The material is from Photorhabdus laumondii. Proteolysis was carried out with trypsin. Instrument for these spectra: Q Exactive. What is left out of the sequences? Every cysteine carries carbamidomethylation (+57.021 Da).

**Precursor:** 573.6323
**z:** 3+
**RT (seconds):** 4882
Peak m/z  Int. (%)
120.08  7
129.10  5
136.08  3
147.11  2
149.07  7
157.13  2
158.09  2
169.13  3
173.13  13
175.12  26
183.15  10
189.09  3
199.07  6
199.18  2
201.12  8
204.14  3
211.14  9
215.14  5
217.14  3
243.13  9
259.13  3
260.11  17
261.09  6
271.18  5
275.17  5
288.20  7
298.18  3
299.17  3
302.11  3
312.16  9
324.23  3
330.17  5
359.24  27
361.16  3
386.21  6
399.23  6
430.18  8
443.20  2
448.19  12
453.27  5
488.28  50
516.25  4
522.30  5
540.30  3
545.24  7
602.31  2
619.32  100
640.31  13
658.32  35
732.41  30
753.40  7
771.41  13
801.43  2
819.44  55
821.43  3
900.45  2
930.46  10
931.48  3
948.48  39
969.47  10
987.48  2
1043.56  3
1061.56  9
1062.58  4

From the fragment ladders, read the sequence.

A neutral mass of 1717.875 Da follows from the precursor at m/z 573.6323 with charge 3+.

y fragments, read from the C-terminus, starting with one water and one proton (19.018):
y1 175.12: +156.10 = R
y2 288.20: +113.08 = L/I
y3 359.24: +71.04 = A
y4 488.28: +129.04 = E
y5 619.32: +131.04 = M
y6 732.41: +113.09 = L/I
y7 819.44: +87.03 = S
y8 948.48: +129.04 = E
y9 1061.56: +113.08 = L/I
Last y ion to MH+: 657.32 = a stretch that the mass alone does not identify

b series | from N-terminus | start H+ (1.007):
b2 260.11: +259.10 = perhaps C(+57.02) + V, or M + Q (order unknown)
b3 361.16: +101.05 = T
b4 448.19: +87.03 = S
b5 545.24: +97.05 = P
b6 658.32: +113.08 = L/I
b7 771.41: +113.09 = L/I
b8 900.45: +129.04 = E
b9 987.48: +87.03 = S

Putting the steps together: <259.10>TSPLLESLMEALR. This is not a full sequence. Any L could be I.

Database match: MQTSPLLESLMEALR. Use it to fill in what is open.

Gap 259.10 -> MQ (259.099)
Peptide mass: 1717.874 Da (calculated).

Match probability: 0.99
Peak identities: y1-NH3 = 158.09; SL-CO internal = 173.13; y1 = 175.12; PL-CO internal = 183.15; TS internal = 189.09; SL internal = 201.12; PL internal = 211.14; LE-CO internal = 215.14; LE internal = 243.13; b2 = 260.11; ME internal = 261.09; y2-NH3 = 271.18; y2 = 288.20; SPL internal = 298.18; LES-H2O internal = 312.16; PLL internal = 324.23; LES internal = 330.17; y3 = 359.24; b3 = 361.16; TSPL internal = 399.23; b4-H2O = 430.18; b4 = 448.19; PLLE internal = 453.27; y4 = 488.28; PLLES internal = 540.30; b5 = 545.24; y5 = 619.32; b6-H2O = 640.31; b6 = 658.32; y6 = 732.41; b7-H2O = 753.40; b7 = 771.41; y7-H2O = 801.43; y7 = 819.44; b8 = 900.45; y8-H2O = 930.46; y8-H2O M+1 = 931.48; y8 = 948.48; b9-H2O = 969.47; b9 = 987.48; y9-H2O = 1043.56; y9 = 1061.56; y9 M+1 = 1062.58